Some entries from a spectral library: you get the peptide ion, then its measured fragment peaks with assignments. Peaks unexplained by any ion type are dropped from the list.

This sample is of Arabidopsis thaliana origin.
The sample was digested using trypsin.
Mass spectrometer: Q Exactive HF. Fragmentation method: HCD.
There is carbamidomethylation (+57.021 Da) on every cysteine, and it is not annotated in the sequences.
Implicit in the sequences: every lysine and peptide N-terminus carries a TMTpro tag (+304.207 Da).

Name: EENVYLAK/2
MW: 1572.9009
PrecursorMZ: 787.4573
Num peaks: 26
136.0760 10 Imm-Y
305.2144 59 tag ion
343.1614 5 int ENV
406.2617 25 a1
434.2572 100 b1
451.3200 93 y1
522.3577 68 y2
535.3054 10 a2
563.3004 30 b2
635.4413 45 y3
649.3495 11 a3
677.3424 80 b3
748.4159 41 a4
776.4109 86 b4
778.4512 5 p-18^2
778.9432 6 p-17^2
798.5046 48 y4
897.5772 8 y5
911.4797 15 a5
922.4516 5 b5-17
939.4743 76 b5
1011.6166 9 y6
1024.5643 7 a6
1052.5585 41 b6
1123.5912 25 b7
1140.6558 11 y7
Posterior probability: 0.99

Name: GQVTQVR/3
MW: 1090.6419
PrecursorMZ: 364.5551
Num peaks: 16
101.0714 31 Imm-Q
112.0873 11 Imm-R-17
158.0925 26 y1-17
175.1192 69 y1
257.1610 15 y2-17
274.1874 24 y2
305.2143 75 tag ion
334.2405 9 a1
362.2360 100 b1
385.2192 16 y3-17
402.2457 38 y3
462.2999 36 a2
490.2947 76 b2
503.2941 76 y4
589.3619 6 b3
602.3624 15 y5
Posterior probability: 0.99

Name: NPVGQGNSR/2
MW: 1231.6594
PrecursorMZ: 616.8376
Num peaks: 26
112.0874 13 Imm-R-17
158.0926 11 y1-17
175.1192 33 y1
245.1245 10 y2-17
262.1516 6 y2
305.2143 15 tag ion
359.1673 10 y3-17
382.2074 7 int PVGQ
391.2624 20 a1
416.1872 6 y4-17
419.2572 100 b1
433.2154 9 y4
516.3114 11 b2
553.2765 6 int PVGQGN
561.2755 6 y5
587.3839 13 a3
601.2692 12 y6-17
607.8315 8 p-18^2
608.3250 14 p-17^2
672.4008 10 b4
717.3616 6 y7
796.4055 6 y8-18
797.3895 23 y8-17
800.4572 7 b5
814.4161 100 y8
857.4888 5 b6
Posterior probability: 0.99